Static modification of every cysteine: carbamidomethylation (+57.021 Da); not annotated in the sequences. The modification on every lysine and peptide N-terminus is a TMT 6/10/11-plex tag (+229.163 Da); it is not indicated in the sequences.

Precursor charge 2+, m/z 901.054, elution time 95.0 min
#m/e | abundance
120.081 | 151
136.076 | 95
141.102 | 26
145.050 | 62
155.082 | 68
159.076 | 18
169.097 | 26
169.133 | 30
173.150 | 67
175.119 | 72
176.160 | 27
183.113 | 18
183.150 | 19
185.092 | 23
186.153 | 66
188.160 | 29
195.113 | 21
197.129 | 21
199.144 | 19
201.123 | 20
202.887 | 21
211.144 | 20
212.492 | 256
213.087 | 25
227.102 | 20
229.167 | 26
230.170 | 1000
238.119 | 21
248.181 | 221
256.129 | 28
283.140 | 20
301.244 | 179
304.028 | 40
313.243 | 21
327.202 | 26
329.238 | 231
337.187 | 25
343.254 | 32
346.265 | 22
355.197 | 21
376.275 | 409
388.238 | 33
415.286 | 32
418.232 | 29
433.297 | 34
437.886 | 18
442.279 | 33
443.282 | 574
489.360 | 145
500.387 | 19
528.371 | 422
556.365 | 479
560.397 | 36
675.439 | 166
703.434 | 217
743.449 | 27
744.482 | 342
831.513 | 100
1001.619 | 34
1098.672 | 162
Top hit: VNLFPGLSPSALK
Estimated probability: 99%
Chemical formula: C79[13C]8H143N17[15N]2O21; Calculated monoisotopic mass: 1800.0915 Da; Intensity explained: 76%; Source protein: 182 kDa tankyrase-1-binding protein (Tnks1bp1, P58871); Position in protein: 1636-1648
Fragment matches: imm F 120.081, PG internal 155.082, SA internal 159.076, LS-H2O internal 183.113, SP internal 185.092, LS internal 201.123, whole tag 230.170, PSA-H2O internal 238.119, PSA internal 256.129, a1 301.244, b1 329.238, PGLS internal 355.197, y1 376.275, a2 415.286, b2 443.282, y2 489.360, a3 528.371, b3 556.365, y3 560.397, a4 675.439, b4 703.434, y5 744.482, y6 831.513, y8 1001.619, y9 1098.672

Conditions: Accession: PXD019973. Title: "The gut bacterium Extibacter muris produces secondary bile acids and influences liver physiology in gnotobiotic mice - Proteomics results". The biological source of the sample is Mus musculus. Sample conditions: material: liver. Protease: trypsin. Recorded on Q Exactive HF.